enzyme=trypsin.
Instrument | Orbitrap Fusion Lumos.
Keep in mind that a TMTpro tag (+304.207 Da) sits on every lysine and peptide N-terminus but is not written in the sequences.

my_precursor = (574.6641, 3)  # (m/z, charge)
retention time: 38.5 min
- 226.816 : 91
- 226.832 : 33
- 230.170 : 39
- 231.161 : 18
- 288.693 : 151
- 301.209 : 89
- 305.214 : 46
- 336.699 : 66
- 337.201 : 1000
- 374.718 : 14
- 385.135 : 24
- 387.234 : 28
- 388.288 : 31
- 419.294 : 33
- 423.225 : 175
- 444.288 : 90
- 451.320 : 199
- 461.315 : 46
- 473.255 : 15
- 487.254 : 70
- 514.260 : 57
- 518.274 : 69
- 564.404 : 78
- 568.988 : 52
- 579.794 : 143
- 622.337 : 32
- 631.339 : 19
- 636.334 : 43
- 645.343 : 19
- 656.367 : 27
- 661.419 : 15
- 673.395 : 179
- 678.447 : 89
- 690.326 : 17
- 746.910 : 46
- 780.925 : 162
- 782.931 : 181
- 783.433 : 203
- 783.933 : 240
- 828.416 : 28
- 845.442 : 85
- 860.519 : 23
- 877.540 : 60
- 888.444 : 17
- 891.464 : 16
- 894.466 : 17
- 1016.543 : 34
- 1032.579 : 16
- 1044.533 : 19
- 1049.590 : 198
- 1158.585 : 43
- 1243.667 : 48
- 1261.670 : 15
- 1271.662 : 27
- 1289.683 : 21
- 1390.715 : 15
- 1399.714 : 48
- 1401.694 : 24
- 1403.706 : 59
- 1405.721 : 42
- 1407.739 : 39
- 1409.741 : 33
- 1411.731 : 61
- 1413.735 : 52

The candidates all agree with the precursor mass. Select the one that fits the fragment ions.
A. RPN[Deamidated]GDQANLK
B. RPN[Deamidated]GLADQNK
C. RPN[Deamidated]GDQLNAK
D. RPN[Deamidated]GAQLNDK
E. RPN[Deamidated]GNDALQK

RPN[Deamidated]GDQANLK, listed as A.

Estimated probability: 0.99
Matched peaks: 337.201 b3 2+, 451.320 y1, 1049.590 y7, 673.395 b3, 423.225 b5 2+, 579.794 b8 2+, 678.447 y3, 845.442 b5, 564.404 y2, 487.254 b6 2+, 877.540 y5, 514.260 b7-NH3 2+, 568.988 p-NH3 3+, 1243.667 y9-H2O, 305.214 intact tag, 461.315 b1, 1158.585 b8, 636.334 b9 2+, 1016.543 a7, 622.337 y9-H2O 2+, 828.416 b5-NH3, 1271.662 b9, 656.367 b3-NH3, 385.135 int PN[Deamidated]GD, 860.519 y5-NH3, 631.339 y9 2+, 1044.533 b7, 231.161 b1 2+, 661.419 y3-NH3, 1261.670 y9